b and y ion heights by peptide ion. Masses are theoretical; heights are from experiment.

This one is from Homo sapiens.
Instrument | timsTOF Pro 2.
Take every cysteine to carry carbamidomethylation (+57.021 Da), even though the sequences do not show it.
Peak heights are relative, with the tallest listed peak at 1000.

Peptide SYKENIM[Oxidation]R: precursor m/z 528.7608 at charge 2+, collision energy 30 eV
```text
251.103 = 597 = b2;
379.198 = 549 = b3;
508.240 = 847 = b4;
549.281 = 792 = y4;
678.324 = 1000 = y5;
735.367 = 625 = b6;
806.419 = 215 = y6;
882.403 = 417 = b7
```

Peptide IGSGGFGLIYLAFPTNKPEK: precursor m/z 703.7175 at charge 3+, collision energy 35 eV
```text
516.280 = 1000 = y9++;
519.256 = 371 = b6;
654.353 = 971 = y11++;
689.362 = 759 = b8;
716.394 = 588 = y6;
802.446 = 229 = b9;
813.446 = 641 = y7;
960.515 = 982 = y8;
965.509 = 523 = b10;
982.020 = 429 = b19++;
998.531 = 759 = y19++;
1031.552 = 624 = y9;
1144.636 = 494 = y10;
1296.699 = 376 = b13;
1307.699 = 647 = y11
```

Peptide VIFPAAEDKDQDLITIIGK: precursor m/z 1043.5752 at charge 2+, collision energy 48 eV
```text
317.218 = 427 = y3;
528.318 = 237 = b5;
531.350 = 1000 = y5;
599.355 = 350 = b6;
728.398 = 230 = b7;
971.520 = 201 = b9
```

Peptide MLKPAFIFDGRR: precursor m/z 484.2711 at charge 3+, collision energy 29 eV
```text
455.748 = 289 = y7++;
491.267 = 393 = y8++;
532.286 = 280 = b9++;
539.793 = 1000 = y9++;
603.841 = 450 = y10++;
650.337 = 289 = y5;
660.383 = 259 = y11++;
763.421 = 219 = y6;
1078.579 = 129 = y9
```

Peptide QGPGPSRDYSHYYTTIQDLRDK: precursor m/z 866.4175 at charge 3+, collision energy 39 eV
```text
531.325 = 449 = y4;
545.299 = 634 = y9++;
591.768 = 109 = b11++;
673.300 = 699 = b12++;
708.362 = 569 = y11++;
774.410 = 250 = y6;
776.891 = 507 = y12++;
795.374 = 279 = b8;
887.495 = 1000 = y7;
988.542 = 221 = y8;
1045.470 = 326 = b10;
1089.590 = 174 = y9;
1090.506 = 301 = b19++;
1252.653 = 312 = y10;
1415.717 = 156 = y11
```

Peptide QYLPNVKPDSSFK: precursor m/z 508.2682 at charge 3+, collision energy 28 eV
```text
294.181 = 391 = y2;
340.666 = 766 = y6++;
405.213 = 346 = b3;
468.245 = 629 = y4;
502.266 = 1000 = b4;
511.269 = 848 = y9++;
559.796 = 971 = y10++;
616.309 = 453 = b5;
616.338 = 745 = y11++;
680.325 = 481 = y6;
715.377 = 329 = b6;
808.420 = 387 = y7;
907.488 = 95 = y8;
1021.531 = 432 = y9
```

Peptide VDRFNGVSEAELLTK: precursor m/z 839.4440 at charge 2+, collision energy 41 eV
```text
361.245 = 1000 = y3;
674.408 = 594 = y6;
890.483 = 594 = y8;
1004.480 = 812 = b9;
1430.727 = 862 = b13;
1531.775 = 413 = b14
```

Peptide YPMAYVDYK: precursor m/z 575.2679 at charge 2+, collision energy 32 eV
```text
392.164 = 546 = b3;
524.271 = 883 = y4;
687.335 = 957 = y5;
758.372 = 761 = y6;
840.360 = 552 = b7;
889.412 = 1000 = y7;
986.465 = 405 = y8
```

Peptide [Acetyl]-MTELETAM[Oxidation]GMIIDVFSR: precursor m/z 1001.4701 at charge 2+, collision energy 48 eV
```text
404.149 = 500 = b3;
508.288 = 1000 = y4;
517.233 = 424 = b4;
623.315 = 640 = y5;
736.399 = 796 = y6;
747.323 = 477 = b6;
1153.457 = 413 = b10;
1184.580 = 273 = y10
```

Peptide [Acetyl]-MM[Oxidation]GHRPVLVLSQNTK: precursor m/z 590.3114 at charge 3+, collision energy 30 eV
```text
321.094 = 1000 = b2;
336.141 = 855 = b5++;
434.202 = 839 = b7++;
490.744 = 369 = b8++;
515.174 = 283 = b4;
577.294 = 941 = y5;
627.880 = 642 = y11++;
671.275 = 813 = b5;
690.378 = 711 = y6;
696.410 = 502 = y12++;
724.920 = 444 = y13++;
789.446 = 348 = y7;
798.438 = 877 = y14++;
902.531 = 695 = y8;
980.480 = 417 = b8;
1079.549 = 615 = b9
```